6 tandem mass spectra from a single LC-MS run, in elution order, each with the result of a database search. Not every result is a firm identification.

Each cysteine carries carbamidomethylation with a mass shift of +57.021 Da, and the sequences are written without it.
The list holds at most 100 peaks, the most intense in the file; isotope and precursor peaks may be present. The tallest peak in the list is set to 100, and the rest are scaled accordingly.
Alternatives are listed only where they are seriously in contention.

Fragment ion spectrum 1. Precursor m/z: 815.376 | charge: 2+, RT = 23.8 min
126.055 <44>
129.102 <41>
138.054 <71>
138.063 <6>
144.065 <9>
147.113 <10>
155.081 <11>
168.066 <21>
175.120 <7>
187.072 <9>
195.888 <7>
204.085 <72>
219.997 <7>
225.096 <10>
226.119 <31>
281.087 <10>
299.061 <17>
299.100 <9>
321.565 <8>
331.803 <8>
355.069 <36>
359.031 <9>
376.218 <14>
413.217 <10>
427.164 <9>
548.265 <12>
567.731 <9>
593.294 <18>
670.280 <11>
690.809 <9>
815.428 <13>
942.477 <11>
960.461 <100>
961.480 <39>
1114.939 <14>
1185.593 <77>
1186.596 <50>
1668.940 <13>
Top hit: unassigned

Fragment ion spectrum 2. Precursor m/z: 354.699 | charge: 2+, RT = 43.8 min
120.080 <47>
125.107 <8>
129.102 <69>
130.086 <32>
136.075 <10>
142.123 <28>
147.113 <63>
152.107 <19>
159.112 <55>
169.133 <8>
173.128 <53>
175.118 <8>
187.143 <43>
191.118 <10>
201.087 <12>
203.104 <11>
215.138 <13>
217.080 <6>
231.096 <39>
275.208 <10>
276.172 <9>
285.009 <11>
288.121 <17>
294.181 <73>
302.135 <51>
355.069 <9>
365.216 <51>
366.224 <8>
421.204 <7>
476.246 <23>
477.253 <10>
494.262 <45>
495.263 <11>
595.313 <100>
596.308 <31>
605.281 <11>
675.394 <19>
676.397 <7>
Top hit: unassigned

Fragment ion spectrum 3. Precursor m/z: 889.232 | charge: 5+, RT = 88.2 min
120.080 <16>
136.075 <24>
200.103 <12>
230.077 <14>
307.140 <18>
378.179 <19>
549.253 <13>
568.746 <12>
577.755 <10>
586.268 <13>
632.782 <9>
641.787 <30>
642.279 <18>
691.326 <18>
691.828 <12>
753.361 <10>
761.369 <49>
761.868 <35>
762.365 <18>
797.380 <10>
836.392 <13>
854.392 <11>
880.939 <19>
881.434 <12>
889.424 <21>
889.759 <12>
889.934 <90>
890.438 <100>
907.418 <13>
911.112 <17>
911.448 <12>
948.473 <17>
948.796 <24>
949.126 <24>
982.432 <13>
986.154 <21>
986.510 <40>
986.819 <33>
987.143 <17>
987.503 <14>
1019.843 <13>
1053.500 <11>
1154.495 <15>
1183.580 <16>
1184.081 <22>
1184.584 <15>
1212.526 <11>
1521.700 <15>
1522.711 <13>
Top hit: no reliable match

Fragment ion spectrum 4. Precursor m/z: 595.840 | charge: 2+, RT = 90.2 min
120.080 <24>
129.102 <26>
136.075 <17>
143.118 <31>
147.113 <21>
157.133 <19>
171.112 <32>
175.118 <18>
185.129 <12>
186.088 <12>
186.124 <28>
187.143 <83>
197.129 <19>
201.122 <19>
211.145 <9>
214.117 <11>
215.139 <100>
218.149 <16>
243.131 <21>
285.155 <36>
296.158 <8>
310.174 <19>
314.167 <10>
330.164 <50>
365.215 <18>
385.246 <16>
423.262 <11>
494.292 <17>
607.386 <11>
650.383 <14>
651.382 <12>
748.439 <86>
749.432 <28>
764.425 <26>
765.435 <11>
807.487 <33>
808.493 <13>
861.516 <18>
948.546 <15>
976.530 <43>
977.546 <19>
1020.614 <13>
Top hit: ELALNTALFAK (95%)
Fragment assignments:
| m/z | ion |
|---|---|
| 147.11 | y1+ |
| 218.15 | y2+ |
| 365.22 | y3+ |
| 650.38 | y6+ |
| 764.43 | y7+ |
| 948.55 | y9+ |
| 243.13 | b2+ |
| 314.17 | b3+ |
| 129.10 | y1-H2O+ |
| 201.12 | y2-NH3+ |
| 296.16 | b3-H2O+ |
| 215.14 | a2+ |
| 120.08 | immonium F |
| 651.38 | y6+ 13C |
| 765.44 | y7+ 13C |

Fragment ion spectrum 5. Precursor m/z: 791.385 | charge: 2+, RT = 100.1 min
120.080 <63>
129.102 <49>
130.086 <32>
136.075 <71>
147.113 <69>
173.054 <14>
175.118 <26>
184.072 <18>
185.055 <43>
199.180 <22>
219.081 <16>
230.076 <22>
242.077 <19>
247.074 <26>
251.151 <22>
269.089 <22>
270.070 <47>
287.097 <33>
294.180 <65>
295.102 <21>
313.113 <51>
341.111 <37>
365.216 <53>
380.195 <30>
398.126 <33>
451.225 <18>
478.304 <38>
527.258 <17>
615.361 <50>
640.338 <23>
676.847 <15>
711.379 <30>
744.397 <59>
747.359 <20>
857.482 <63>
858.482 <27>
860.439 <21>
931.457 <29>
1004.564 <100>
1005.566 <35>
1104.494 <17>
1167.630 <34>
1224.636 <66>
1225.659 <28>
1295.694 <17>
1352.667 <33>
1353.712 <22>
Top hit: not identified

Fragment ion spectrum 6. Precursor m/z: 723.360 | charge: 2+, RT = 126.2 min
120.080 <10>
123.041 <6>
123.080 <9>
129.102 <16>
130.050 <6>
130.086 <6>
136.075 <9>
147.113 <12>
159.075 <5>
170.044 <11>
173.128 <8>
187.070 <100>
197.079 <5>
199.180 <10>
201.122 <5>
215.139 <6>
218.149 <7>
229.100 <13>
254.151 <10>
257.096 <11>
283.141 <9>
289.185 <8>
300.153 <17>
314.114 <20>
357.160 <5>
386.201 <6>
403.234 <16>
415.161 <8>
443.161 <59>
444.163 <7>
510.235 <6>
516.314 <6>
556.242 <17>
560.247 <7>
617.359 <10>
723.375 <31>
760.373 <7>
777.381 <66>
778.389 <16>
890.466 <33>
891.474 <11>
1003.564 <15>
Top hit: no confident match

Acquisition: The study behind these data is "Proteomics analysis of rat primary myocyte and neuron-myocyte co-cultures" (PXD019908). Sample origin: Rattus norvegicus. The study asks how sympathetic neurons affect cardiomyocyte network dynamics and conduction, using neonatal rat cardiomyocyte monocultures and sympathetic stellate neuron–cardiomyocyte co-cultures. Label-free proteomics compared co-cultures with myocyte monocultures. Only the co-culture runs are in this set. The peptides result from digestion with trypsin. Measured on Q Exactive.